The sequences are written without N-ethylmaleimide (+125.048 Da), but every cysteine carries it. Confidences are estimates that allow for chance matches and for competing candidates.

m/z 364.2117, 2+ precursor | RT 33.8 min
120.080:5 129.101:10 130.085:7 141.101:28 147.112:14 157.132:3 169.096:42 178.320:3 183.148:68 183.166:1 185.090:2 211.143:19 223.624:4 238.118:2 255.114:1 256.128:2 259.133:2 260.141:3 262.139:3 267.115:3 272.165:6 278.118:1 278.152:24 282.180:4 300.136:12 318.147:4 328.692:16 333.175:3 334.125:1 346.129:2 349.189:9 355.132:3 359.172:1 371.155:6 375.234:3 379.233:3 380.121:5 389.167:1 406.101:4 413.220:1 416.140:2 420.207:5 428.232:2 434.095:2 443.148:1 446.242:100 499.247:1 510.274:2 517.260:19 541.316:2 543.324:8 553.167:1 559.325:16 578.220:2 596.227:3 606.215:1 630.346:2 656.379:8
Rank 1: APIPAMK
Confidence: almost certain
Not ruled out: none close
Mods: none
Monoisotopic mass: 726.4098 Da
Mass error: -1.4 ppm
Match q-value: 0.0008
Measured neutral mass: 726.409 Da
Peak annotations: 147.112 = y1 +K, 278.152 = y2 +M, 349.189 = y3 +A, 446.242 = y4 +P, 223.624 = y4²⁺, 559.325 = y5 +I, 656.379 = y6 +P, 328.692 = y6²⁺, 169.096 = b2 +AP, 282.180 = b3 +I, 379.233 = b4 +P, 129.101 = y1-H2O, 130.085 = y1-NH3, 260.141 = y2-H2O, 428.232 = y4-H2O, 141.101 = a2, 183.148 = internal PI-CO, 211.143 = internal PI, 300.136 = internal PAM, 413.220 = internal IPAM, 510.274 = internal PIPAM

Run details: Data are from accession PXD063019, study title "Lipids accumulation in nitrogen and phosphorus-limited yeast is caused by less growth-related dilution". The study covers Yarrowia lipolytica and Rhodotorula toruloides. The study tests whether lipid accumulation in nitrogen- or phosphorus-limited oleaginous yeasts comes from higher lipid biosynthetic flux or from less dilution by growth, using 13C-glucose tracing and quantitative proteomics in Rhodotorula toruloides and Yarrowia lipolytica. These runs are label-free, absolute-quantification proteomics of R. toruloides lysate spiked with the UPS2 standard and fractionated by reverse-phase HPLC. Experimental condition: strain: IFO0880; material: cells; method: label-free data-dependent acquisition, Orbitrap Fusion Lumos. For digestion, trypsin was used. Which fragmentation method? HCD.